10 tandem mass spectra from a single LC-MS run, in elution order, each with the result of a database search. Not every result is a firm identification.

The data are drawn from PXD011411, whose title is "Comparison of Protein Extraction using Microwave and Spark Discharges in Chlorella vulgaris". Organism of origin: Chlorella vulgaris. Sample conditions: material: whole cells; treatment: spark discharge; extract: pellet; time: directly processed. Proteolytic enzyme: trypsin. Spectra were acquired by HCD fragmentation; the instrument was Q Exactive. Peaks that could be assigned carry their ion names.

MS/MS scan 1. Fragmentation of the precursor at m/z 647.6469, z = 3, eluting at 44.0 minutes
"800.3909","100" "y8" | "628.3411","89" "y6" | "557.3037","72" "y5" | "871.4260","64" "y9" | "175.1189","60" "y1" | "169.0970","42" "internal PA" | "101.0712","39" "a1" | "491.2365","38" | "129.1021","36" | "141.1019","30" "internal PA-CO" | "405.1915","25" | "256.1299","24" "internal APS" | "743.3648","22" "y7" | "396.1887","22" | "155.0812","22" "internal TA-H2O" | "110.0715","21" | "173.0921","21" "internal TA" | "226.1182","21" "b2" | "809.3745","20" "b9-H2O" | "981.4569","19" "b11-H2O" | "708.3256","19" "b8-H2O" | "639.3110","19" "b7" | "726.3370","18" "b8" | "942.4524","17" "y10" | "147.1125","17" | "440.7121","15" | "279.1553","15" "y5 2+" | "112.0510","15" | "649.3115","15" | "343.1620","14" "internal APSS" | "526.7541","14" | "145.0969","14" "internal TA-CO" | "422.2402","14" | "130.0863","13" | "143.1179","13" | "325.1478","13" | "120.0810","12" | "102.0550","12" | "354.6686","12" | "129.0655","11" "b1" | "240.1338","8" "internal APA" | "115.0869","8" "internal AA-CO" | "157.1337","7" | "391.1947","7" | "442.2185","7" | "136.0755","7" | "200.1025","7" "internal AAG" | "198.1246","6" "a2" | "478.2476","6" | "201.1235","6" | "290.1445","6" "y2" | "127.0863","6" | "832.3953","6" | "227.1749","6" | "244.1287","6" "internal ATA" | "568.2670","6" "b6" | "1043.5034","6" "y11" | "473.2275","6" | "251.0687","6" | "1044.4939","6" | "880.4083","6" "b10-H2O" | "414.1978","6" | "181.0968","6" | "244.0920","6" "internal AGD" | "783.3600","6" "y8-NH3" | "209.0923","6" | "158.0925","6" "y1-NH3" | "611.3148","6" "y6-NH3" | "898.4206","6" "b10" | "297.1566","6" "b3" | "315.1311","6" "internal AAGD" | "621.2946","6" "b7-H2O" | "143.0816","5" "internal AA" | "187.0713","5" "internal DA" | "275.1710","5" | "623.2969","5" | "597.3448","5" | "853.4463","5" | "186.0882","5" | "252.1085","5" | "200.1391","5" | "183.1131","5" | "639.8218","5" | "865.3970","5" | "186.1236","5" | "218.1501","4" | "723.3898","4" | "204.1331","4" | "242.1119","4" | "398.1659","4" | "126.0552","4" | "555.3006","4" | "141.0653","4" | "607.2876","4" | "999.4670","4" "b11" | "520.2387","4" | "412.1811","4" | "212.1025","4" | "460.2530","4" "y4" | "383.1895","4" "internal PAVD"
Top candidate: (cam)-APAPSSASTATAAGDAPAVDR (very low)

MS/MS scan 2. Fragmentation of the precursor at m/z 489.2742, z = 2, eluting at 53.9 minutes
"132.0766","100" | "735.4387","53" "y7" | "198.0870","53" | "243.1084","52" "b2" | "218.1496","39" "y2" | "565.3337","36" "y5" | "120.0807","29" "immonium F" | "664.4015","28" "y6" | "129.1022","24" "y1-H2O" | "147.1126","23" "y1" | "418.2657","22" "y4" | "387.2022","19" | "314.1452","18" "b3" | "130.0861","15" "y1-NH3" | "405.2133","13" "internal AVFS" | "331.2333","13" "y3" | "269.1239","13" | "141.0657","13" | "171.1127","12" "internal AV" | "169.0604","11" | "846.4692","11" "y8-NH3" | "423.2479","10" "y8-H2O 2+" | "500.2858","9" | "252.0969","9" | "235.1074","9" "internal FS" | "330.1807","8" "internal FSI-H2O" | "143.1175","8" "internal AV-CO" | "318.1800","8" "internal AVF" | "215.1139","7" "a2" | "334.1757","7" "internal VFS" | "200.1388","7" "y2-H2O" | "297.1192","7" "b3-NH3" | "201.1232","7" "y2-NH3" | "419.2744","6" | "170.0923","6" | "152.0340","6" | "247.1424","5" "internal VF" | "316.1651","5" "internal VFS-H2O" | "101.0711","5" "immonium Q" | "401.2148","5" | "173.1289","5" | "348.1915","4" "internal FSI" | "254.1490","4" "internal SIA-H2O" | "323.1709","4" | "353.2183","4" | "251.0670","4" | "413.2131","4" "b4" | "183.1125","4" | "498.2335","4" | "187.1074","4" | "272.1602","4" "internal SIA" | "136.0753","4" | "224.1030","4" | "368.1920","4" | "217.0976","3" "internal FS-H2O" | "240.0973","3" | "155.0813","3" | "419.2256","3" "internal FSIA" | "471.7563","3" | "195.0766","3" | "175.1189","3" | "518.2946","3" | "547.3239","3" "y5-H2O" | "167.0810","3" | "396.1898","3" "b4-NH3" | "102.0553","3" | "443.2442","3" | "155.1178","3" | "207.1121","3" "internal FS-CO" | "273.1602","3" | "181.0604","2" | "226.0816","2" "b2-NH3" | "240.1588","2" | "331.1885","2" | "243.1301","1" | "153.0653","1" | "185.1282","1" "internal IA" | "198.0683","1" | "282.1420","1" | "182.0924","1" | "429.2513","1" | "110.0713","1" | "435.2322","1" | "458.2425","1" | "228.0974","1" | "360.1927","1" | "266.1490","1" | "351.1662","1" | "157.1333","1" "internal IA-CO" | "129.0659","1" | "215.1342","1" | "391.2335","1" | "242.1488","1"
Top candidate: (cam)-GQAVFSIAK (medium)

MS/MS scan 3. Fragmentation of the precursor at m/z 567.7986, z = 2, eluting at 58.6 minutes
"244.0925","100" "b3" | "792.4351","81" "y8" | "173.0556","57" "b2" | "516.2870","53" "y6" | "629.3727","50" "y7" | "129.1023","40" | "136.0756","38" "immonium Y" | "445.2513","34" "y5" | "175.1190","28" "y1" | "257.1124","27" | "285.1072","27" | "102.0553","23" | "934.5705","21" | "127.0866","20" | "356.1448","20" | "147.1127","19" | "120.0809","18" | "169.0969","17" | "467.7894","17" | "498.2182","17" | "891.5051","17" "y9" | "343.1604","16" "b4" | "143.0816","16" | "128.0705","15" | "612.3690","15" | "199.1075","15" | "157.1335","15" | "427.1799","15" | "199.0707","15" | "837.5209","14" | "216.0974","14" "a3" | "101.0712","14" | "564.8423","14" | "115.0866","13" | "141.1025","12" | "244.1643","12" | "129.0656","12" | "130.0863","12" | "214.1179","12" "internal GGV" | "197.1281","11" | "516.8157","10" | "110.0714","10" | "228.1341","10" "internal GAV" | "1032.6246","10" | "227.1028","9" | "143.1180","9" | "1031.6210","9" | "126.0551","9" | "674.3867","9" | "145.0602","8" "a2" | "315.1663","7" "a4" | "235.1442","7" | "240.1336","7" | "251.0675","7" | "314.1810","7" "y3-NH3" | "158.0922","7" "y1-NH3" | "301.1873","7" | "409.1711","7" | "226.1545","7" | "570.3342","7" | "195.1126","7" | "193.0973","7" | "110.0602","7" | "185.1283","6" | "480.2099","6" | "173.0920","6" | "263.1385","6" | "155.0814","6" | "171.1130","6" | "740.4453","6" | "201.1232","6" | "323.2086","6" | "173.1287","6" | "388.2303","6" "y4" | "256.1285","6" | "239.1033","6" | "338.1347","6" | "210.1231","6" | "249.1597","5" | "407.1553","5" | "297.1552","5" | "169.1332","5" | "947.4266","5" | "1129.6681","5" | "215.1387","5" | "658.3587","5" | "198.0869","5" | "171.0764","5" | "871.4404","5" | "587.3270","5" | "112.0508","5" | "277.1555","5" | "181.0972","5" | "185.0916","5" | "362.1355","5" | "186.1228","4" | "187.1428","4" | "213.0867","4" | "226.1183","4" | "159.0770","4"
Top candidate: N(deam)GAVYLAGGGVR (high)

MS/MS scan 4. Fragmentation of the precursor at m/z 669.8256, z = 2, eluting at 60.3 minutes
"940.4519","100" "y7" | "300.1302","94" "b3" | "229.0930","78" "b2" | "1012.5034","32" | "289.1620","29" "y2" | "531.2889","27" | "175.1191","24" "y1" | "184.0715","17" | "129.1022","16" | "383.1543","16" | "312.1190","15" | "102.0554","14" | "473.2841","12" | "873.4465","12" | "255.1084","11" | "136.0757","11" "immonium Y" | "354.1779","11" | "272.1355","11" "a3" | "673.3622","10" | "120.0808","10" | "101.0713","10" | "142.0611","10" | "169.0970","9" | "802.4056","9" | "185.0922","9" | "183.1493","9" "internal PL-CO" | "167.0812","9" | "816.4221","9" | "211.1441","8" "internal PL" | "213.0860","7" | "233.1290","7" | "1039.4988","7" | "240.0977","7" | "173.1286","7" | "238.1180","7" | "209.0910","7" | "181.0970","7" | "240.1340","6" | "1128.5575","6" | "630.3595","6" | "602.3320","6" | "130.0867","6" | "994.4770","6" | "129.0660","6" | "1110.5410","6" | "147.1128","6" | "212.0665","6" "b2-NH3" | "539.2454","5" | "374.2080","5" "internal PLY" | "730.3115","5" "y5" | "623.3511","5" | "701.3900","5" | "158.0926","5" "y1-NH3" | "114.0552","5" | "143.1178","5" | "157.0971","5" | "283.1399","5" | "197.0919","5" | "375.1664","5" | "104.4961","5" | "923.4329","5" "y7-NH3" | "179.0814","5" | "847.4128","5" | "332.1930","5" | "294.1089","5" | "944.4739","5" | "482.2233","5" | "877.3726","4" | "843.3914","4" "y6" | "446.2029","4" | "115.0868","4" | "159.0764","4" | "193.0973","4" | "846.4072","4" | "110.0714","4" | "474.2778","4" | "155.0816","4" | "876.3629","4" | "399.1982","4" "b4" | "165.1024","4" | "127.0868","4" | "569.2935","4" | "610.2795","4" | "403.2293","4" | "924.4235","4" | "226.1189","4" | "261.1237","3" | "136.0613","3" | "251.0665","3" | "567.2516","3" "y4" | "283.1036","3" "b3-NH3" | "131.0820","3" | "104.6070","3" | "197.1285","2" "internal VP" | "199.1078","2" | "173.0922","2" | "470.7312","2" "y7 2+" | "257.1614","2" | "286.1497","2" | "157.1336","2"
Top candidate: (cam)-GNAVPLYYDNR (medium)

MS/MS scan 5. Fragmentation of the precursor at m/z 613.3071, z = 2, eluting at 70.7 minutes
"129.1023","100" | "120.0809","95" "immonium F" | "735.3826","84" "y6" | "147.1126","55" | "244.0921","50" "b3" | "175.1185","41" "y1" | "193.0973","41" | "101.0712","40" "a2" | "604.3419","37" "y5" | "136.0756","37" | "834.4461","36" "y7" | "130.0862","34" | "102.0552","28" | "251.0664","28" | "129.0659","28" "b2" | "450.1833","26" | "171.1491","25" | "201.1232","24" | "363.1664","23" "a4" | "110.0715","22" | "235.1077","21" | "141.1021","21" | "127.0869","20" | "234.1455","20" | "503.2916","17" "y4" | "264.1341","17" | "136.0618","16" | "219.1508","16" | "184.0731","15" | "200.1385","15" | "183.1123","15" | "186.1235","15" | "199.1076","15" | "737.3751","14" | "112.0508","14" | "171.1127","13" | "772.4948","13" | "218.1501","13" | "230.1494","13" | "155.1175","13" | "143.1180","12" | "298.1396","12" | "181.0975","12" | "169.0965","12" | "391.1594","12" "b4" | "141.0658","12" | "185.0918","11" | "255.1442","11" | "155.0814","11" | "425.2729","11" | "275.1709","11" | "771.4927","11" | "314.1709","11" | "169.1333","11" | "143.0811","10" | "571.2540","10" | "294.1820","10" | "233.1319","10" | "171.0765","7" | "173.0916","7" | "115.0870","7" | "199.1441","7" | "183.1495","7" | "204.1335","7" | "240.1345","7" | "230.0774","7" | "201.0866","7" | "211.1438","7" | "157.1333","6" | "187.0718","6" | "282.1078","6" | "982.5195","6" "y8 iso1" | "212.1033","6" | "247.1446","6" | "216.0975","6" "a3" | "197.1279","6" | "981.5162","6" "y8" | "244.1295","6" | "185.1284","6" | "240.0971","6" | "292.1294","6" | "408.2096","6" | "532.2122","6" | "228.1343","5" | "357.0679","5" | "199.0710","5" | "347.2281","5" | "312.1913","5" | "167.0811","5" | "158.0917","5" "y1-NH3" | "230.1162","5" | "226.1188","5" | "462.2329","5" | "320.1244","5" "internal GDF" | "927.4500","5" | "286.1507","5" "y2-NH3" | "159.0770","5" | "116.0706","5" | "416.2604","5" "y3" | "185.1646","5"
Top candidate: AGDFVMTSIQR selected as M+1 (high)

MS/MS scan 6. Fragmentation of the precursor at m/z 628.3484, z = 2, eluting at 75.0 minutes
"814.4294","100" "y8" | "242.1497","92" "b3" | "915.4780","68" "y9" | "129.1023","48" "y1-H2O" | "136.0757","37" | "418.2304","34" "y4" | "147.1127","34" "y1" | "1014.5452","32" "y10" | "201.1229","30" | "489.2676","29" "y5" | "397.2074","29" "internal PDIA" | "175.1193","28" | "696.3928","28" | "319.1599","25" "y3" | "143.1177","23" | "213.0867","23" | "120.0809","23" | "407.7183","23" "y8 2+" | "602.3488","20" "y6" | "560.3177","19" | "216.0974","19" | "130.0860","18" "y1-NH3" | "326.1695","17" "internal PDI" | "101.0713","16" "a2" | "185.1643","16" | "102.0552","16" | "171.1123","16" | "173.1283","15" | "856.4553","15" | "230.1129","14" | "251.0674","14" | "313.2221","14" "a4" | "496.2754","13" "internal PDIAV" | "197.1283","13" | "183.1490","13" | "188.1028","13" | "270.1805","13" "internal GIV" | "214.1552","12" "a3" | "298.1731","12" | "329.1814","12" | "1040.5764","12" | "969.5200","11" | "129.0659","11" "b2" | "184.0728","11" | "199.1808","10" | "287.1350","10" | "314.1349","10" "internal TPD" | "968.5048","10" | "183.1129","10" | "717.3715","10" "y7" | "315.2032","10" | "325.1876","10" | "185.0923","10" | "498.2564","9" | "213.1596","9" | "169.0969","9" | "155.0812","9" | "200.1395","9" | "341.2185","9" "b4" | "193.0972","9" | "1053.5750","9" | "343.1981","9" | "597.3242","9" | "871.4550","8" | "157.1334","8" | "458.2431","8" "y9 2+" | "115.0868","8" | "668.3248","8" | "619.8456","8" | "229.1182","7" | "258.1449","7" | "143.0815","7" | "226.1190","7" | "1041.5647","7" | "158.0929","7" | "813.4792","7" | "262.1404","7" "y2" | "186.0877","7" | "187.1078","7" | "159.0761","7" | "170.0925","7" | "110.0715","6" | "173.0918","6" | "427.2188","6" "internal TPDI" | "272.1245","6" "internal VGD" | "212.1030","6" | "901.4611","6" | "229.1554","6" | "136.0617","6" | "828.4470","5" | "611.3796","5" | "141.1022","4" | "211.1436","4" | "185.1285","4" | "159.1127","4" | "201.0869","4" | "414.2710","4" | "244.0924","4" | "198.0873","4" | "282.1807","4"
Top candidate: AGIVTPDIAVGDK (high)

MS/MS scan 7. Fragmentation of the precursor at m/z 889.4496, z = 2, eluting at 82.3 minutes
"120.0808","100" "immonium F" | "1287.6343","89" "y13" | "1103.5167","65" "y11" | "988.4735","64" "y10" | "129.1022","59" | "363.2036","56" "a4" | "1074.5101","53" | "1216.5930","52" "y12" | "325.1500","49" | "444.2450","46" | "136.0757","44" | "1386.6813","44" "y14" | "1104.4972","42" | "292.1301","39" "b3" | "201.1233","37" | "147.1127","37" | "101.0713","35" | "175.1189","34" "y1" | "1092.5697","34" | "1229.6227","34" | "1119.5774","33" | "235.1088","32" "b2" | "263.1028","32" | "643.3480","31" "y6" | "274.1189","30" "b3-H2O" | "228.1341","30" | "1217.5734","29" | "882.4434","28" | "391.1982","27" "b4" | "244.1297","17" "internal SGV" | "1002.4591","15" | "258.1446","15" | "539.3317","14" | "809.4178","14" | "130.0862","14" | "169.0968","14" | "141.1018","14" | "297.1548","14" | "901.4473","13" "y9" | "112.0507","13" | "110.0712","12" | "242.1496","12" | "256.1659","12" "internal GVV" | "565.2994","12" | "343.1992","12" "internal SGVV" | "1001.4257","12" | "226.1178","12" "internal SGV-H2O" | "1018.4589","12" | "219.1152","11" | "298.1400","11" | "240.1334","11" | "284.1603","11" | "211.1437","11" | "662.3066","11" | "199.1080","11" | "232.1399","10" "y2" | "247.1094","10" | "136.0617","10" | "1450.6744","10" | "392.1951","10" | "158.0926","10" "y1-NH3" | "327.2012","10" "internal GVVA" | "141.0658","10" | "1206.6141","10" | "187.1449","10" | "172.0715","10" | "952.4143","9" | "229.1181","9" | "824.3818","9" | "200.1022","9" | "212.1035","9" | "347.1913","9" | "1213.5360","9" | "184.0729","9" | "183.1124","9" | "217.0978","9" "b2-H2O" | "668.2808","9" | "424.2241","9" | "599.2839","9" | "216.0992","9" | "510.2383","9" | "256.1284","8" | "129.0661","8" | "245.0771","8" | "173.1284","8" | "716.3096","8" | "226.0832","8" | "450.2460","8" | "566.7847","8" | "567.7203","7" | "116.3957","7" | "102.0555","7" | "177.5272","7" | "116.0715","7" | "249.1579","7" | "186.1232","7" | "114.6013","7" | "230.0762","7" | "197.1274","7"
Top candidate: FSGVVALDSGNSPSNLGR selected as M+1 (high)

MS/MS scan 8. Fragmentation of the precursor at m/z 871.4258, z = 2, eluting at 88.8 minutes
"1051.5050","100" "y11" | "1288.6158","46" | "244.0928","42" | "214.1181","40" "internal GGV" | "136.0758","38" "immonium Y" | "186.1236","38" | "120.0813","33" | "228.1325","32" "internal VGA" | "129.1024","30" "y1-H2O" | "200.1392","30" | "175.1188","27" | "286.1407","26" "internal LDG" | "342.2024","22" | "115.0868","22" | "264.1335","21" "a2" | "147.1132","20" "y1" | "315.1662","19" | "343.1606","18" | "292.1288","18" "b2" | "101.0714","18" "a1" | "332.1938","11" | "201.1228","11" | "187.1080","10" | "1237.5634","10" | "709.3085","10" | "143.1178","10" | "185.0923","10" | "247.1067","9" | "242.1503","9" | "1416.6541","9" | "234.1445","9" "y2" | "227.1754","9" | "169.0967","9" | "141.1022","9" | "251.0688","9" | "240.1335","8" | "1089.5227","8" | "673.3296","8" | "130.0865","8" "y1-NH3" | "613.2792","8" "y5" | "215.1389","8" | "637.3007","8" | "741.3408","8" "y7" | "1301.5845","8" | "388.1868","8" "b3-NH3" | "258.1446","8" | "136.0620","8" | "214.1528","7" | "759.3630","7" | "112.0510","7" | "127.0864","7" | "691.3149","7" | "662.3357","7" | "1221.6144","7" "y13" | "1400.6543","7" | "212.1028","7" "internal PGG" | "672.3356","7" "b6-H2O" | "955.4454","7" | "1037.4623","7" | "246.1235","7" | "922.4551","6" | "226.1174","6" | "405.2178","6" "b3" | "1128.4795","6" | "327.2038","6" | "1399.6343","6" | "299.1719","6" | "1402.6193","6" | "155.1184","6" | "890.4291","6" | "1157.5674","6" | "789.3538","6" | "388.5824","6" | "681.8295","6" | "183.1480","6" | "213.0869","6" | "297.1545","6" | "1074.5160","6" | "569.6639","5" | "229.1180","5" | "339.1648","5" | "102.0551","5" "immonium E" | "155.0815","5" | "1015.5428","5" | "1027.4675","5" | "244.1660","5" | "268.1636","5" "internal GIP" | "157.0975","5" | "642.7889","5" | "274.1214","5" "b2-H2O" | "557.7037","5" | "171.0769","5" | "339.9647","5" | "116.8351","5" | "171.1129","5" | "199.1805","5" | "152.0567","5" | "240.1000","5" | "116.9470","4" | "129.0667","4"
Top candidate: QYLDGIPGGVGAYSESK selected as M+1 (high)

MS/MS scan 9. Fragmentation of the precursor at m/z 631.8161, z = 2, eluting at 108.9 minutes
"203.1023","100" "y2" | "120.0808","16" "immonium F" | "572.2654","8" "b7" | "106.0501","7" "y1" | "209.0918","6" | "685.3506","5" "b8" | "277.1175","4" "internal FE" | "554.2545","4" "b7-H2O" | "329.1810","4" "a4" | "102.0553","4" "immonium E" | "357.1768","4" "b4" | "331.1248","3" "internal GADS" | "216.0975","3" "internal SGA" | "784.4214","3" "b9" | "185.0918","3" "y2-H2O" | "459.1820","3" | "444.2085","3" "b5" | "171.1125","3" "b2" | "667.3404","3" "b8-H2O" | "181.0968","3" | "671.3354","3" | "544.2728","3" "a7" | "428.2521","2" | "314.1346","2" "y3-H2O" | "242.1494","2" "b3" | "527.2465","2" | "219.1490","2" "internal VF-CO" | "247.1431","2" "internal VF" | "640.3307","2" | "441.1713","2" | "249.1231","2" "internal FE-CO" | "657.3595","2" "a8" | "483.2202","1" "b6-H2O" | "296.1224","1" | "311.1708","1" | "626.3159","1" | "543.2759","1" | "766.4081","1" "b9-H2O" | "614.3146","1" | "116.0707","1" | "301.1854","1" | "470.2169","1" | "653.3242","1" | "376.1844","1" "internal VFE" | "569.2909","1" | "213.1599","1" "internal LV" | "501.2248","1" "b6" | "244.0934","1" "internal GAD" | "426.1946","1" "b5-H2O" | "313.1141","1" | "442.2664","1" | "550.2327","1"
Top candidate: LGADSGALVFEPS (high)

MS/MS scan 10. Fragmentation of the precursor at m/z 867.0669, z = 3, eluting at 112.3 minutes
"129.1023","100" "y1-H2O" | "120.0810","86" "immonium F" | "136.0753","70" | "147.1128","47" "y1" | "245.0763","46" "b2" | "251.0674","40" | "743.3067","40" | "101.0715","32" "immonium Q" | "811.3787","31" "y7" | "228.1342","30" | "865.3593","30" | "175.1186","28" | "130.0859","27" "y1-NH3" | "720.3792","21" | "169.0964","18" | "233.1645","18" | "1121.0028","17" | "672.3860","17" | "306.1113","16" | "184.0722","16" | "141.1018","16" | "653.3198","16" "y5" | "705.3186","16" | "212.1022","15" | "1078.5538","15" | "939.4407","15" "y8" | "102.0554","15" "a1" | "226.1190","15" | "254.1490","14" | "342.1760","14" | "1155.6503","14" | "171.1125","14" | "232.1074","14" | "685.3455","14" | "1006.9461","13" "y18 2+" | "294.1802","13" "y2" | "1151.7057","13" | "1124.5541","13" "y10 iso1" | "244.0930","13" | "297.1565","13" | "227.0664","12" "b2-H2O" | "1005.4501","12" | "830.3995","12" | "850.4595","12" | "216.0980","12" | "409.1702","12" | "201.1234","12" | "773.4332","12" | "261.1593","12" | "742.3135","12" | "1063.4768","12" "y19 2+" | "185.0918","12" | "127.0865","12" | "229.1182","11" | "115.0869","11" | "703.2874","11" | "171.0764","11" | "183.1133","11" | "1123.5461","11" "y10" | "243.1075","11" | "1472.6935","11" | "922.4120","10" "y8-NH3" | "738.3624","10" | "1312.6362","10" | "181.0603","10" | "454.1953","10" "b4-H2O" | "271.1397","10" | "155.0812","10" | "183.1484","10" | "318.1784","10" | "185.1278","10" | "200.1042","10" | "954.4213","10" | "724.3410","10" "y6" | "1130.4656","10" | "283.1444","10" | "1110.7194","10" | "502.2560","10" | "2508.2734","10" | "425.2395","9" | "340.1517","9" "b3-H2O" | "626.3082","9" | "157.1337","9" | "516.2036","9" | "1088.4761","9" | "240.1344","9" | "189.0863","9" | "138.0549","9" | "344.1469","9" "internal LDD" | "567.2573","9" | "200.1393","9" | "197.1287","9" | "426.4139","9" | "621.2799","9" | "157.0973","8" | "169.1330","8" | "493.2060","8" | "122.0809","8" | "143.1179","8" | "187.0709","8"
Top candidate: EDLNLDDSEEDKAALQSATEEFK selected as M+2 (fairly high)